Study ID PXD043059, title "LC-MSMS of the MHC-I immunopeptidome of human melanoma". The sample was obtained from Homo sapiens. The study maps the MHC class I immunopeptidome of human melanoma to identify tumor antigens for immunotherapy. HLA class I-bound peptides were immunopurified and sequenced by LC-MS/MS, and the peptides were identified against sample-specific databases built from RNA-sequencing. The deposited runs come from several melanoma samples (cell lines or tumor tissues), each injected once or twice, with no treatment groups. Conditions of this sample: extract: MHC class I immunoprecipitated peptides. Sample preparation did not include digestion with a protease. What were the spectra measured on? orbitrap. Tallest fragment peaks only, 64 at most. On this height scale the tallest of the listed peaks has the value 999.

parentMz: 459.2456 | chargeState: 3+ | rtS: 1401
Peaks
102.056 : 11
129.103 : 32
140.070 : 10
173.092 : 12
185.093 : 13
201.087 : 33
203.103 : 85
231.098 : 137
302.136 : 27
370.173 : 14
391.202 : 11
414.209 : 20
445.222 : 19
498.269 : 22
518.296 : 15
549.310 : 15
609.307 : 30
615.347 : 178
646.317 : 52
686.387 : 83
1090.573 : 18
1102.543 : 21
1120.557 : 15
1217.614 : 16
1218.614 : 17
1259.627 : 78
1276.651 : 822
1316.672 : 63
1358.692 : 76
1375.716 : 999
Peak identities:
m/z 549.310: y4
m/z 1090.573: y8
m/z 414.209: b3
m/z 1102.543: b8
m/z 1375.716: p
m/z 102.056: immonium E
Candidate peptides:
- REQQERFQRV [0.90]
Mods: none
Formula: C57H94N22O18
Precursor mass error: +2.4 ppm
Bonds covered: 4 of 9
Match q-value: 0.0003
From protein: Nuclear receptor corepressor 1 (NCOR1, O75376)
Protein positions: 353-362
Organism: Homo sapiens